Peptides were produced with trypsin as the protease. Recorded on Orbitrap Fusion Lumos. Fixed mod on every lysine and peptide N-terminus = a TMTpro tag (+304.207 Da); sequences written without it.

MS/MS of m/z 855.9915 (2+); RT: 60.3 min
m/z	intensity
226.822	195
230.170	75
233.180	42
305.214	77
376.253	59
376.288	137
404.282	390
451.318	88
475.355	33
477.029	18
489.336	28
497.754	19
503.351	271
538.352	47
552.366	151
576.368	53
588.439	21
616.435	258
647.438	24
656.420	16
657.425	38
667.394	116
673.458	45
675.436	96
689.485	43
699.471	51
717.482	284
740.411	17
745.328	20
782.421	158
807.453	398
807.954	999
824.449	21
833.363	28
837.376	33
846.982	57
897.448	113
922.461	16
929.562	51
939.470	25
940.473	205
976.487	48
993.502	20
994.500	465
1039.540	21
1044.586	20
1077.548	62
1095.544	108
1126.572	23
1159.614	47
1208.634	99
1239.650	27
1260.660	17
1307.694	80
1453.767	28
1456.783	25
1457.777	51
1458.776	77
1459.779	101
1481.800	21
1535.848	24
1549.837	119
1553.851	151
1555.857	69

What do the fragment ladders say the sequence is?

The precursor sits at m/z 855.9915 with charge 2+, so the neutral mass is 1709.968 Da.

Series: y; read from: C-terminus; start: water plus a proton (19.018):
y1 451.318: +432.300 = K(+304.21)
y2 552.366: +101.048 = T
y3 667.394: +115.028 = D
y4 782.421: +115.027 = D
y5 897.448: +115.027 = perhaps D
y6 994.500: +97.052 = P
y7 1095.544: +101.044 = T
y8 1208.634: +113.090 = L/I
y9 1307.694: +99.060 = V
Last y ion to whole peptide (MH+): 403.28 = V with the terminal +304.21

b ions in order from the N-terminus, measured from a proton (1.007):
b1 404.282: +403.275 = V with the terminal +304.21
b2 503.351: +99.069 = V
b3 616.435: +113.084 = L/I
b4 717.482: +101.047 = T
b6 929.562: +212.080 = perhaps D + P (order unknown)
b7 1044.586: +115.024 = D
b8 1159.614: +115.028 = D
b9 1260.660: +101.046 = T
Beyond the last b ion, up to the whole peptide (MH+, less water): 432.31 = K(+304.21)

Putting the steps together: VVLTP<115.027>DDTK. This is not a full sequence. L = Leu or Ile.

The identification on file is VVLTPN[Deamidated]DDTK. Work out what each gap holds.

115.027 = N[Deamidated] (calculated 115.027)
Calculated mass 1709.970 Da; observed 1709.968 Da.

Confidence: secure, 99%
Labelled peaks:
  305.214 intact tag
  376.288 a_1
  404.282 b_1
  451.318 y_1
  475.355 a_2
  497.754 y_6^2+
  503.351 b_2
  552.366 y_2
  588.439 a_3
  616.435 b_3
  667.394 y_3
  689.485 a_4
  699.471 b_4-18
  717.482 b_4
  782.421 y_4
  846.982 precursor-18^2+
  897.448 y_5
  929.562 b_6
  976.487 y_6-18
  994.500 y_6
  1044.586 b_7
  1095.544 y_7
  1159.614 b_8
  1208.634 y_8
  1260.660 b_9
  1307.694 y_9